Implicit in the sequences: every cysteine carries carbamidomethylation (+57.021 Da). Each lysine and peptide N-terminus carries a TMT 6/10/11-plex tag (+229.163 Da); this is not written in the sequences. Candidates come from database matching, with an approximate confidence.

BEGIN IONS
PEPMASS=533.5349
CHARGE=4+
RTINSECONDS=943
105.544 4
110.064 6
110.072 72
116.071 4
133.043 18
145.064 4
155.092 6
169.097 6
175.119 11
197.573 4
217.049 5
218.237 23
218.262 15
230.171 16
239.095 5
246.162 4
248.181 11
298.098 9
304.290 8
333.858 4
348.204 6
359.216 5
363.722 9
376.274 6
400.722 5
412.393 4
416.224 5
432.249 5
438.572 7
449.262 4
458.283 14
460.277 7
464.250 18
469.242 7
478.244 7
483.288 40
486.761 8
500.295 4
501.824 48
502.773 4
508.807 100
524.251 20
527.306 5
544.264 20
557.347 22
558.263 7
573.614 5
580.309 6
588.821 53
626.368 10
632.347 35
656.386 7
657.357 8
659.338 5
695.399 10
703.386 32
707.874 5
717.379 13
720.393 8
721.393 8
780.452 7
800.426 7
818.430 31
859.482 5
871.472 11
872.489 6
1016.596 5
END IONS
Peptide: EVVCTHCPTGTAGKR
Confidence in the match: almost certain
Also possible: n/a
Formula: C83[13C]8H153N25[15N]2O27S2; Calculated monoisotopic mass: 2130.1080 Da; Precursor mass error: +1.2 ppm; Cleavages seen: 9 of 14; Protein: Laminin subunit gamma-1 (Lamc1, F1MAA7); Location: 787-801; Organism: Rattus norvegicus; Precursor neutral mass: 2130.110 Da
Labelled peaks: 175.119: y1, 460.277: y7++, 1016.596: y8, 508.807: y8++, 588.821: y9++, 657.357: y10++, 438.572: y10+++, 707.874: y11++, 359.216: b1, 458.283: b2, 557.347: b3, 717.379: b4, 818.430: b5, 478.244: b6++, 558.263: b7++, 500.295: y8-NH3++, 580.309: y9-NH3++, 800.426: b5-H2O, 469.242: b6-H2O++, 298.098: int HC, 110.072: Imm-H, 133.043: Imm-C(cam), 230.171: tag ion

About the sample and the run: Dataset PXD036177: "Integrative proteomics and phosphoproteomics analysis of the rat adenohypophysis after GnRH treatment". Taxon: Rattus norvegicus. Conditions of this sample: material: adenohypophysis; multiplexed conditions: negative control and GnRH (gonadorelin) treated. Digest: trypsin. Which instrument and fragmentation? Q Exactive HF and HCD.